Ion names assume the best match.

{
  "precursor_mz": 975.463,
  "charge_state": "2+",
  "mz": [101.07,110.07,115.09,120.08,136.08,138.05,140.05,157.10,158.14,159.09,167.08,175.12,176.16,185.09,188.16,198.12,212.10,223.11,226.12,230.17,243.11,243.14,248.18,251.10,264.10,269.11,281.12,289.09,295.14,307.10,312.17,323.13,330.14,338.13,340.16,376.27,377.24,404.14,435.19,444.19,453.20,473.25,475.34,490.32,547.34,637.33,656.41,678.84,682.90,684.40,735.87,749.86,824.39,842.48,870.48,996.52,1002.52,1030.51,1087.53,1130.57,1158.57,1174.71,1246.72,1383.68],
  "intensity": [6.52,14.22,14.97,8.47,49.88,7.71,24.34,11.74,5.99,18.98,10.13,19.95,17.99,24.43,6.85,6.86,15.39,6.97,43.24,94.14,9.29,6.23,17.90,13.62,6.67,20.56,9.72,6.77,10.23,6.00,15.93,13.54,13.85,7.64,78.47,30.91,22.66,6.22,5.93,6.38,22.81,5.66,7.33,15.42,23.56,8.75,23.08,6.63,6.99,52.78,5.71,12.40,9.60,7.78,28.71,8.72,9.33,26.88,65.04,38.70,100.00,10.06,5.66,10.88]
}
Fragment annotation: {"immonium Q": 101.07, "immonium H": 110.07, "immonium F": 120.08, "immonium Y": 136.08, "int. PS-CO": 157.10, "immonium W": 159.09, "int. PS-H2O": 167.08, "int. PS": 185.09, "int. PQ-CO": 198.12, "int. NP": 212.10, "int. PQ": 226.12, "tag ion": 230.17, "int. QN": 243.11, "y2-H2O+": 251.10, "y2+": 269.11, "int. C[+57.0215]GA": 289.09, "y3-H2O+": 338.13, "int. PQN": 340.16, "b1+": 377.24, "int. WC[+57.0215]G": 404.14, "y4-H2O+": 435.19, "y4+": 453.20, "b2+": 490.32, "b3+": 547.34, "a4+": 656.41, "b4+": 684.40, "a5+": 842.48, "b5+": 870.48, "a6+": 1002.52, "b6+": 1030.51, "b7+": 1087.53, "a8+": 1130.57, "b8+": 1158.57, "b10+": 1383.68}
Top hit: [+229.1629]-FLGHWC[+57.0215]GAPQNPSYS
Confidence in the match: 0.99
Modified residues: a TMT 6/10/11-plex tag on the N-terminus and carbamidomethylation on C6; Elemental formula: C86[13C]4H125N22[15N]O24S; Matched intensity: 73%; From protein: Intraflagellar transport protein 172 homolog (NEMVEDRAFT_v1g169781, A7SES7); Organism: Nematostella vectensis; Order not shown by the fragments: P9-Q10, P12-S13, Y14-S15

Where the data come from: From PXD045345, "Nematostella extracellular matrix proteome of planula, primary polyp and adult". Sample from Nematostella vectensis. Experimental condition: material: decellularized mesoglea (extracellular matrix). Protein cleavage by trypsin. The instrument was Q Exactive.